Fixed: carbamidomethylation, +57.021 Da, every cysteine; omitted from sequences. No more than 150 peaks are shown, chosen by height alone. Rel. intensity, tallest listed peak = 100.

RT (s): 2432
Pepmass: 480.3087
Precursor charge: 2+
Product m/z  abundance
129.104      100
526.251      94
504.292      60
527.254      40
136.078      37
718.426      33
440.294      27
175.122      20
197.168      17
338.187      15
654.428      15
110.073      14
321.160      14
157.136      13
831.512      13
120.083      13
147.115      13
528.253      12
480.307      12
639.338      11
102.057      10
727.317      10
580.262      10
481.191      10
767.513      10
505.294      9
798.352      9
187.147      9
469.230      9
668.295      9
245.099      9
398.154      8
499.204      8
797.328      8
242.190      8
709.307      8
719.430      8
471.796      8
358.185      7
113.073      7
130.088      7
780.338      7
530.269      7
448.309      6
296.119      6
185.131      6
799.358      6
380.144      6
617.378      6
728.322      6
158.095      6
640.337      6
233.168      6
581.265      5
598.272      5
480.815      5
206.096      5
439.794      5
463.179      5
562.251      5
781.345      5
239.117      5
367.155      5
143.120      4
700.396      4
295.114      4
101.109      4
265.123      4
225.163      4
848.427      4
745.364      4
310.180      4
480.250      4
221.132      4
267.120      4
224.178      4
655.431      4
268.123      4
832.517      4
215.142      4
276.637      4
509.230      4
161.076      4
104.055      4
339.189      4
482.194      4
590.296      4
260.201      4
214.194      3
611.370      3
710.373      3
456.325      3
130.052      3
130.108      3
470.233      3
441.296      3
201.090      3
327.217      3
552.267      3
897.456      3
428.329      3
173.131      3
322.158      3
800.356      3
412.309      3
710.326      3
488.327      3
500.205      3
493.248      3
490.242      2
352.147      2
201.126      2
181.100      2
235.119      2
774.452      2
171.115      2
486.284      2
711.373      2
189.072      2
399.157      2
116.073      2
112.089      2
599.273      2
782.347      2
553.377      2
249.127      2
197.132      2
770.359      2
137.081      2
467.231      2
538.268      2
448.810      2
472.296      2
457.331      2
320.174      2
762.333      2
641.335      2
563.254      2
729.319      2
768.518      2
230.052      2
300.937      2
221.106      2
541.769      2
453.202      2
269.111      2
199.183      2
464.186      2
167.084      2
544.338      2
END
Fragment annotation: 147.115: y1 | 260.201: y2 | 504.292: y4 | 617.378: y5 | 718.426: y6 | 831.512: y7 | 242.190: b2 | 456.325: b4 | 553.377: b5 | 129.104: y1-H2O | 130.088: y1-NH3 | 440.294: y4-CH4SO | 486.284: y4-H2O | 654.428: y6-CH4SO | 767.513: y7-CH4SO | 224.178: b2-H2O | 225.163: b2-NH3 | 101.109: a1 | 214.194: a2 | 428.329: a4 | 448.309: prec-CH4SO++ | 471.796: prec-NH3++ | 480.307: prec++ | 104.055: imm. M | 130.108: y1-H2O 13C | 441.296: y4-CH4SO 13C | 448.810: prec-CH4SO++ 13C | 457.331: b4 13C | 472.296: prec-NH3++ 13C | 505.294: y4 13C | 655.431: y6-CH4SO 13C | 719.430: y6 13C | 768.518: y7-CH4SO 13C | 832.517: y7 13C
Putative IDs:
1. KITIPM(ox)IK | 99%
Monoisotopic mass: 958.5885 Da | Explained intensity: 35% | Cleavages seen: 7 of 7 | Protein match: Protein translocase subunit SecA (secA, A0A2R7ZY25) | Residues whose order the peaks leave open: none
Likely co-fragmented peptide: EMHTVEAIGMYR (3+, m/z 479.57): 175.122: y1 | 338.187: y2 | 398.154: b3 | 469.230: y3 | 499.204: b4 | 526.251: y4 | 598.272: b5 | 639.338: y5 | 710.373: y6 | 727.317: b6 | 798.352: b7

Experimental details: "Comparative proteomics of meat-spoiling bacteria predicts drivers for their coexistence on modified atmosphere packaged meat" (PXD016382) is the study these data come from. The digesting enzyme was trypsin. Instrument: Q Exactive HF-X (fragmentation by HCD).